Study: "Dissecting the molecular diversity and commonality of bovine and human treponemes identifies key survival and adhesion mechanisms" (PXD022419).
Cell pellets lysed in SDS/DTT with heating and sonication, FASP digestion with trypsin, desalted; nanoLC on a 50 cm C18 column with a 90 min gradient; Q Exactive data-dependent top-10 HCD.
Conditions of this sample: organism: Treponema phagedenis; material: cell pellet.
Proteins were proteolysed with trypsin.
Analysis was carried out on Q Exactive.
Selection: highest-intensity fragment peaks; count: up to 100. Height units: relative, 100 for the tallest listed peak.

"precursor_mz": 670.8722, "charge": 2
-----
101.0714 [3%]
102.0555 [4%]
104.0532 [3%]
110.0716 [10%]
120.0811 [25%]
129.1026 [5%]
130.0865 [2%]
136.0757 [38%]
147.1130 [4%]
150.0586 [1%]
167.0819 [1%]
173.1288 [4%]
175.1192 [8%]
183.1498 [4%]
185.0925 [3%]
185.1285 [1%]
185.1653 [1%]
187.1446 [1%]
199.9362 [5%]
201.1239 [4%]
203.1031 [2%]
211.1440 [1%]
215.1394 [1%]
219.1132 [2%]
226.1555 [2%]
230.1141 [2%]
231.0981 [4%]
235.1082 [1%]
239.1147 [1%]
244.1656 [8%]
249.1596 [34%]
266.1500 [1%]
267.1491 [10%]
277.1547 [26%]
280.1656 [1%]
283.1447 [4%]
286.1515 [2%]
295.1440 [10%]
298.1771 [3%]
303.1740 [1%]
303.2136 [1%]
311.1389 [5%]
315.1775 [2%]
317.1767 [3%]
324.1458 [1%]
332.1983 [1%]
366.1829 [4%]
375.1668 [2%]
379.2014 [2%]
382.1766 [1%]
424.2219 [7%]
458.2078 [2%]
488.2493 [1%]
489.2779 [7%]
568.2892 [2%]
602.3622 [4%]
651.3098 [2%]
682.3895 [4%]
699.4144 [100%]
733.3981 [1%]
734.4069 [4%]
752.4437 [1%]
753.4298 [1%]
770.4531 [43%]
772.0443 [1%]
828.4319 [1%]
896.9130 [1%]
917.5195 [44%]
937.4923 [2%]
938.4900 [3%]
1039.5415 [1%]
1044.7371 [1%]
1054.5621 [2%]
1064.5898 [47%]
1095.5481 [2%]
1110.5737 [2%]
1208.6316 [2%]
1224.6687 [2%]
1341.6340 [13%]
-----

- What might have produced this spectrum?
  {"LYFFAPISVQR": "99%"}

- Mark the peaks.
  175.1192 is y1, 303.1740 is y2, 489.2779 is y4, 602.3622 is y5, 699.4144 is y6, 770.4531 is y7, 917.5195 is y8, 1064.5898 is y9, 277.1547 is b2, 424.2219 is b3, 286.1515 is y2-17, 682.3895 is y6-17, 752.4437 is y7-18, 753.4298 is y7-17, 249.1596 is a2, 173.1288 is internal IS-28, 183.1498 is internal PI-28, 201.1239 is internal IS, 211.1440 is internal PI, 219.1132 is internal FA, 267.1491 is internal FF-28, 280.1656 is internal PIS-18, 283.1447 is internal YF-28, 295.1440 is internal FF, 298.1771 is internal PIS, 311.1389 is internal YF, 366.1829 is internal FFA, 458.2078 is internal YFF, 101.0714 is immonium Q, 120.0811 is immonium F, 136.0757 is immonium Y

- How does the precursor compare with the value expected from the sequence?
  With a calculated m/z of 670.8717, the error comes to +0.7 ppm.